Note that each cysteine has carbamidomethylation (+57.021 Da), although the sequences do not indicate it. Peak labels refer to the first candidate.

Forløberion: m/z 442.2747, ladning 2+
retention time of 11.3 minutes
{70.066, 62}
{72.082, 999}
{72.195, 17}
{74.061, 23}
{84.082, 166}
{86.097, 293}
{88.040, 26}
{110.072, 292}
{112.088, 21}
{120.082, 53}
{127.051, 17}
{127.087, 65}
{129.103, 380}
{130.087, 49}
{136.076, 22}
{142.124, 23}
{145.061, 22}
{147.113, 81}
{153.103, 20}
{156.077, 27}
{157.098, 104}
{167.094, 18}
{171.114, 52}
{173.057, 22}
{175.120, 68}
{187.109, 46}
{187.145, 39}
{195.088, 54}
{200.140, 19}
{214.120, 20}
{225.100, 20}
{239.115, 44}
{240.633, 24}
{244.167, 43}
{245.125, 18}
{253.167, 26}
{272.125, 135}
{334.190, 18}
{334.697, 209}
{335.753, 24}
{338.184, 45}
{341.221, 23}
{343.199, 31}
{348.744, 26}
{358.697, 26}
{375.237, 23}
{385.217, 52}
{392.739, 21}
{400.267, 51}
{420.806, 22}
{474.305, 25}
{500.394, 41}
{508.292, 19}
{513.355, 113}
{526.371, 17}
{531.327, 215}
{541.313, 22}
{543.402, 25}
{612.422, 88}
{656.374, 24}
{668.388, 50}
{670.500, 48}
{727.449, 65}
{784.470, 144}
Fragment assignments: 147.113 is y1 +K, 244.167 is y2 +P, 400.267 is y3 +R, 513.355 is y4 +I, 612.422 is y5 +V, 727.449 is y6 +D, 784.470 is y7 +G, 392.739 is y7^2, 157.098 is b2 +VG, 272.125 is b3 +D, 130.087 is y1-NH3, 129.103 is a2, 145.061 is int(GD-CO), 173.057 is int(GD), 70.066 is Imm-P, 72.082 is Imm-V, 84.082 is Imm-K-NH3, 86.097 is Imm-L/I, 88.040 is Imm-D, 112.088 is Imm-R-NH3
Top hit: VGDVIRPK [very high, 99%]
Modifications: none | Molecular formula: C39H70N12O11 | Theoretical neutral mass: 882.5287 Da | Bonds covered: 7 of 7 | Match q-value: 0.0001 | Organism: Kuenenia stuttgartiensis | Order taken from the database: none
Likely also present: ITHGVLSR/2 at m/z 441.76, with 175.120 is y1, 375.237 is y3, 474.305 is y4, 508.292 is b5, 531.327 is y5, 668.388 is y6

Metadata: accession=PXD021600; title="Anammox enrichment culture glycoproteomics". Organisms in this study: Candidatus Kuenenia stuttgartensis and Candidatus Brocadia sapporoensis. Recorded for this sample: material: enrichment culture biomass. Peptides were produced with trypsin as the protease. The measurements used Q Exactive as the mass spectrometer and HCD for fragmentation.